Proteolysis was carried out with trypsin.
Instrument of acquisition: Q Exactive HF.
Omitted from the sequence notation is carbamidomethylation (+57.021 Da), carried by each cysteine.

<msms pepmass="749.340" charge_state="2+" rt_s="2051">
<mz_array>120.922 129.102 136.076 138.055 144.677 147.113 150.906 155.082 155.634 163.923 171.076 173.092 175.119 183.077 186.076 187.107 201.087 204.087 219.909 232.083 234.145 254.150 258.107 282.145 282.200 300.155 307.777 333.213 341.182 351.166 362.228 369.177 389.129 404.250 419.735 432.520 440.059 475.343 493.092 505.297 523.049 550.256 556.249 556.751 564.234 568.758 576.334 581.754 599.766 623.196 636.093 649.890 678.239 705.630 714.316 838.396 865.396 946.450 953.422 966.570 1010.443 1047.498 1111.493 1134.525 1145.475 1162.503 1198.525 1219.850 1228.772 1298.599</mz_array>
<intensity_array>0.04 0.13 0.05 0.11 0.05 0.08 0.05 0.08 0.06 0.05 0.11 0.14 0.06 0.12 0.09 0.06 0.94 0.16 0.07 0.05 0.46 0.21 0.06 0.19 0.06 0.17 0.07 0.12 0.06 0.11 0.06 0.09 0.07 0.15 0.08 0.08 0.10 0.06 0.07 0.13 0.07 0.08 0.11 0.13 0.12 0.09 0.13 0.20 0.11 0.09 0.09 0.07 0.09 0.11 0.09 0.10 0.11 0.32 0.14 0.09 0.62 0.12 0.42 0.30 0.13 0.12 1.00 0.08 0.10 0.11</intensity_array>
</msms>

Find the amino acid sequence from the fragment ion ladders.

With m/z 749.340 and charge 2+, the precursor has a neutral mass of 1496.665 Da.

y series, reading in from the C-terminus, initial value water plus a proton (19.018):
y1 147.113: +128.095 = K
y2 234.145: +87.032 = S
y3 333.213: +99.068 = V
y4 404.250: +71.037 = A
y5 505.297: +101.047 = T
y6 576.334: +71.037 = A
y8 838.396: +262.062 = possibly D + M(+15.99), or M + M (order not shown)
y9 953.422: +115.026 = D
y10 1010.443: +57.021 = G
y11 1111.493: +101.050 = T
y12 1198.525: +87.032 = S
MH+ minus the last y ion: 299.15 = possibly L/I + W (order not shown)

The b ladder begins at 1.007 (a proton) and is read from the N-terminus:
b2 201.087: +200.080 = possibly A + E (order not shown)
b3 300.155: +99.068 = V

Putting the steps together: <200.080>VSTGD<262.062>ATAVSK. This is not a full sequence.

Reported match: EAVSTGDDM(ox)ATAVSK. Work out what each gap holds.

EA weighs 200.080, for the gap of 200.080.
DM(ox) weighs 262.062, for the gap of 262.062.
Its calculated mass is 1496.666 Da, and the precursor gives 1496.665.

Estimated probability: 99%
Peak annotations: y12 at 1198.53, b2 at 201.09, y10 at 1010.44, y2 at 234.15, y11 at 1111.49, y10-CH4SO at 946.45, y12-CH4SO at 1134.53, b3-H2O at 282.15, b3 at 300.16, y4 at 404.25, y9 at 953.42, a2 at 173.09, y11++ iso1 at 556.75, y5 at 505.30, y1-H2O at 129.10, y6 at 576.33, b2-H2O at 183.08, y11-CH4SO at 1047.50, y3 at 333.21, y12++ at 599.77, y11++ at 556.25, y8 at 838.40, b4-H2O at 369.18, y1 at 147.11, int(TGDD) at 389.13, int(VS) at 187.11